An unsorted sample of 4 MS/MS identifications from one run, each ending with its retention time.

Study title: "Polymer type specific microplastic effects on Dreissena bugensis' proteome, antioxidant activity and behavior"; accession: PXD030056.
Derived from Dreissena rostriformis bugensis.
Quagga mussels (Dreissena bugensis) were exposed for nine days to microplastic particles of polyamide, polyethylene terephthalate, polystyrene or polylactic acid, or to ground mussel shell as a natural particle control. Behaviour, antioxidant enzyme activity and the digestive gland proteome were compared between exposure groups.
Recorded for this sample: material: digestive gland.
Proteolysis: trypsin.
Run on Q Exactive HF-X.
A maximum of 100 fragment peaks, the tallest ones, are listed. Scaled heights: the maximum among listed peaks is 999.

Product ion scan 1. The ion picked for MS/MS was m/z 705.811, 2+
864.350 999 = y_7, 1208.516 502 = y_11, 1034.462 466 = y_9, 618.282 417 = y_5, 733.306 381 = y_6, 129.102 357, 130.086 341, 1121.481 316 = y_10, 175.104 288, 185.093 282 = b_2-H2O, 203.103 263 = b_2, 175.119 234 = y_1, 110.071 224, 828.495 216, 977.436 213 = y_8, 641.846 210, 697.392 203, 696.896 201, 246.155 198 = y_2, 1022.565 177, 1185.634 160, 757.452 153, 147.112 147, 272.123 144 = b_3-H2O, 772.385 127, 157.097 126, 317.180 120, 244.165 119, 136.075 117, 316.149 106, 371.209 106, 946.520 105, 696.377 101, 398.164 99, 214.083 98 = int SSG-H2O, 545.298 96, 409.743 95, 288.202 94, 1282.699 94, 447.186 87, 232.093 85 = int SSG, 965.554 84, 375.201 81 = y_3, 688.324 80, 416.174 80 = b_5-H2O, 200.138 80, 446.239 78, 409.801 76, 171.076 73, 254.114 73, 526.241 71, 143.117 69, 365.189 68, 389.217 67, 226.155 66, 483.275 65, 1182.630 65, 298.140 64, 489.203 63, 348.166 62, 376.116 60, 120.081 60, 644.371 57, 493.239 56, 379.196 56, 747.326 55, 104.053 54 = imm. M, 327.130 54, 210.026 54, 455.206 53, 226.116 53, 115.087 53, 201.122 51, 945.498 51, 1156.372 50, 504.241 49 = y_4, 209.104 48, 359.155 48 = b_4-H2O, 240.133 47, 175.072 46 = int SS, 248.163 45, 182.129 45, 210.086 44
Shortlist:
1) TTSSGIMDNEEAR - confident, 99%
Elution time: 47.4 minutes

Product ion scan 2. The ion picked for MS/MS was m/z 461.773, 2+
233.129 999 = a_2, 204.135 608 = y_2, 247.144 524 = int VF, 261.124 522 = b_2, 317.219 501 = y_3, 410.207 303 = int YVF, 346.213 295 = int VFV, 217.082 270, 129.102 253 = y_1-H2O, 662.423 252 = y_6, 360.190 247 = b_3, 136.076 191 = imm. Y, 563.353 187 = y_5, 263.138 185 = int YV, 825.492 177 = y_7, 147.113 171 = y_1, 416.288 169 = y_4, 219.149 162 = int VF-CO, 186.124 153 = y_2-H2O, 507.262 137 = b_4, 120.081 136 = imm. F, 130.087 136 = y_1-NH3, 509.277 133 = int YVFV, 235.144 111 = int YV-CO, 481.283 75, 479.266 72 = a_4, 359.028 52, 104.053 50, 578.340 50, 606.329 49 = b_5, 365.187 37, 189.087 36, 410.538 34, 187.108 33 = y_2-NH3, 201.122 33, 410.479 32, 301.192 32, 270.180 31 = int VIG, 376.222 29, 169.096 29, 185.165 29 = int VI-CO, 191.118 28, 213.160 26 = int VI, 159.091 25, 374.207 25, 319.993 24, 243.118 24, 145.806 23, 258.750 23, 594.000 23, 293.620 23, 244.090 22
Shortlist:
1) PYVFVIGK - confident, 99%
Elution time: 112.9 minutes

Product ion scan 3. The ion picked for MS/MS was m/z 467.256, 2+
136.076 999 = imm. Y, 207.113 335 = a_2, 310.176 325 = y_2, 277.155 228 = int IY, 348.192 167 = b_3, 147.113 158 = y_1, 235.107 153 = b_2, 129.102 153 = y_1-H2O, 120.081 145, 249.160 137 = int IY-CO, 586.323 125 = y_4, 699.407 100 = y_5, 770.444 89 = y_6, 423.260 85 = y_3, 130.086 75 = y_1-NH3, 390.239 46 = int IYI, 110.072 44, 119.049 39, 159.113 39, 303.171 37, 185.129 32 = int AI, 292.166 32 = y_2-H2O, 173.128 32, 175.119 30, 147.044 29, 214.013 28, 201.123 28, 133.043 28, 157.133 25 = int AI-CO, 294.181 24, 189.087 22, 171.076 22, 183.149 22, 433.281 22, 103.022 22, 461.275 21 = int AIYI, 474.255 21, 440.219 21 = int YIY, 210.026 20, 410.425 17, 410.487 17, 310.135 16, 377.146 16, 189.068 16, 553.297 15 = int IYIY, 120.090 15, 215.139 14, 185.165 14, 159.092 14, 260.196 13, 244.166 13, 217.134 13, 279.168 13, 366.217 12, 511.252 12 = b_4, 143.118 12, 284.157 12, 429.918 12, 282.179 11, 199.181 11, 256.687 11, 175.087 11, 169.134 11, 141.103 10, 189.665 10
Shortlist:
1) YAIYIYK - confident, 99%
Elution time: 80.4 minutes

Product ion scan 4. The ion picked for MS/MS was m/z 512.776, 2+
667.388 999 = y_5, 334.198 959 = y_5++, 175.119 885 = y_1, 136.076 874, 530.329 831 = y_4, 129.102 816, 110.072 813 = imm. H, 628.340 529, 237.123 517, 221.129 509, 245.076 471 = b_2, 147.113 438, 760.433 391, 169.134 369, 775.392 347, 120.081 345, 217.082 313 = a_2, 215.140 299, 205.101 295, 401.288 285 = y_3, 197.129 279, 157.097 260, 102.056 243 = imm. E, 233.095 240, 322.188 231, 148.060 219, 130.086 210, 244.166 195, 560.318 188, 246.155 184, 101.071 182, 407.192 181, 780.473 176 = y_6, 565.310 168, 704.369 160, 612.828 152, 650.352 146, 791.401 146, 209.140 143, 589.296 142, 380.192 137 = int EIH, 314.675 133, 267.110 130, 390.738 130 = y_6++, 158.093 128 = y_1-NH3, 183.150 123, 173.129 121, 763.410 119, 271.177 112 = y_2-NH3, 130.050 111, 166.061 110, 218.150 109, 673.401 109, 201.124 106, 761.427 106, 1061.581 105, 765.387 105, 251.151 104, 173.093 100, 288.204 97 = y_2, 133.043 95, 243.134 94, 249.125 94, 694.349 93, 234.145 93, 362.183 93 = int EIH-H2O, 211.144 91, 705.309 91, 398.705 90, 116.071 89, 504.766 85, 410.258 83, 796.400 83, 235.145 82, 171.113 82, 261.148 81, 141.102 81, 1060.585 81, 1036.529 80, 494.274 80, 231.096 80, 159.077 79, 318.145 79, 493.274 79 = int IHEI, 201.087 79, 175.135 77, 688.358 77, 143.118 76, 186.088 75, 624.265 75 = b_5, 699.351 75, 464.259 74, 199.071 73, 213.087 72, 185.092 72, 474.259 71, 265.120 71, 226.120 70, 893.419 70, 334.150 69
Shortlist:
1) DEIHEIIR - confident, 99%
Elution time: 64.3 minutes